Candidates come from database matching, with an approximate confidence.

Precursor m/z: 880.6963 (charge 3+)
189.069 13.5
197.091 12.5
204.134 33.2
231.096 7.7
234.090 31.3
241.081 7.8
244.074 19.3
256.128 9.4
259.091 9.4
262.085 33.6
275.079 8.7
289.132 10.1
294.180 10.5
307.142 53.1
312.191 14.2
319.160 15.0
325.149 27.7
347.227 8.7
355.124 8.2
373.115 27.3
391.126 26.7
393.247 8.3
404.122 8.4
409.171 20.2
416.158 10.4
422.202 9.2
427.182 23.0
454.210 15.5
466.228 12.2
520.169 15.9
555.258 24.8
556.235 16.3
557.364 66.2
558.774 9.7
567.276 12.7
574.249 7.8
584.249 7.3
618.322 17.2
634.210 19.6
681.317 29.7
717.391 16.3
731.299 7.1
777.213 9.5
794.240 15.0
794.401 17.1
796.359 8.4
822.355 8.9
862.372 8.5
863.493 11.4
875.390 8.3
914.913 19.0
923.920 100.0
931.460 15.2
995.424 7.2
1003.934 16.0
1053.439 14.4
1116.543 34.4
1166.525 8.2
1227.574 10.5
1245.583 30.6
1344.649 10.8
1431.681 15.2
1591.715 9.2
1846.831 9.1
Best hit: C[Carbamidomethyl]TEENC[Carbamidomethyl]PGTC[Carbamidomethyl]SVEGGAHINTFDGK, almost certain, 99%
Modifications: carbamidomethylation on C1, carbamidomethylation on C6 and carbamidomethylation on C10 | Theoretical neutral mass: 2639.0687 Da | Matched intensity: 60% | From protein: VWFD domain-containing protein (A0A671UB16) | Species: Sparus aurata | Residues whose order the peaks leave open: C1-T2, G8-T9, G14-A16, G23-K24
Peak annotations: 204.134 = y2; 319.160 = y3; 466.228 = y4; 567.276 = y5; 681.317 = y6; 794.401 = y7; 931.460 = y8; 1116.543 = y11; 558.774 = y11^2+; 1245.583 = y12; 1344.649 = y13; 1431.681 = y14; 1591.715 = y15; 796.359 = y15^2+; 875.390 = y17^2+; 1846.831 = y18; 923.920 = y18^2+; 1003.934 = y19^2+; 262.085 = b2; 391.126 = b3; 520.169 = b4; 634.210 = b5; 794.240 = b6; 1227.574 = y12-H2O; 914.913 = y18-H2O^2+; 995.424 = y19-NH3^2+; 244.074 = b2-H2O; 373.115 = b3-H2O; 777.213 = b6-NH3; 234.090 = a2; 231.096 = TE internal; 241.081 = EE-H2O internal; 256.128 = PGT internal; 259.091 = EE internal; 275.079 = NC[Carbamidomethyl] internal; 404.122 = ENC[Carbamidomethyl] internal; 416.158 = C[Carbamidomethyl]PGT internal

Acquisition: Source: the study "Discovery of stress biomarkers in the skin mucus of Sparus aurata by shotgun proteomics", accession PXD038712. Sample species: Sparus aurata. Experimental condition: material: skin mucus; treatment: hypoxia. Peptides were generated by digestion with trypsin. Analysis was carried out on Q Exactive.